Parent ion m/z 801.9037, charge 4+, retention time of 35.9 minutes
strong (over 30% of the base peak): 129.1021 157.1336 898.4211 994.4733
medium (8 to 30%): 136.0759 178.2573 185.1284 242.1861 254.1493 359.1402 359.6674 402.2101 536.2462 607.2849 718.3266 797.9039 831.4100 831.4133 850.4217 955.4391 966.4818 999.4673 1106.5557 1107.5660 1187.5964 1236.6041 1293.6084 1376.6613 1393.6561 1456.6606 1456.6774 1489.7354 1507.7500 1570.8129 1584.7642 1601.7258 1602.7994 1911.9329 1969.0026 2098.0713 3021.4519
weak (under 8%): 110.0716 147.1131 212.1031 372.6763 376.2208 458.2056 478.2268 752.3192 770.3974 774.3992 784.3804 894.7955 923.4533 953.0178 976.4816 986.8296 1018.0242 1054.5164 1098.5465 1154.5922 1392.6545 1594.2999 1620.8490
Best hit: ALSDH[Carbamidomethyl]HIYLEGTLLKPNM[Oxidation]VTPGHAC[Carbamidomethyl]TQK - 0.30; or ALSDHH[Carbamidomethyl]IYLEGTLLKPNM[Oxidation]VTPGHAC[Carbamidomethyl]TQK - 0.30; or ALSD[Carbamidomethyl]HHIYLEGTLLKPNM[Oxidation]VTPGHAC[Carbamidomethyl]TQK - 0.10
Measured neutral mass: 3203.586 Da
Interpreted peaks for the leading candidate: 110.0716 Imm-H, 129.1021 y1-H2O, 136.0759 Imm-Y, 147.1131 y1, 157.1336 a2, 185.1284 b2, 212.1031 internal-PN, 242.1861 internal-LK, 254.1493 b3-H2O, 359.1402 internal-PNM[Oxidation], 359.6674 b6^2, 372.6763 y6^2, 376.2208 y3, 458.2056 internal-PNM[Oxidation]V, 536.2462 y4, 607.2849 y5, 718.3266 b6, 784.3804 y14-NH3^2, 831.4100 b7, 898.4211 y8, 966.4818 a8, 994.4733 b8, 999.4673 y9, 1098.5465 y10, 1107.5660 b9, 1187.5964 y21^2, 1236.6041 b10, 1293.6084 b11, 1376.6613 b12-H2O, 1456.6606 y13, 1489.7354 b13-H2O, 1507.7500 b13, 1584.7642 y14, 1602.7994 precursor^2, 1620.8490 b14, 1969.0026 y18

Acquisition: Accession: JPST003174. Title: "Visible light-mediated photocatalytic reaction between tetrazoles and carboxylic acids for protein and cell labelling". Conditions of this sample: material: aldolase protein. The peptides come from proteins digested with trypsin. Ion dissociation was performed by HCD.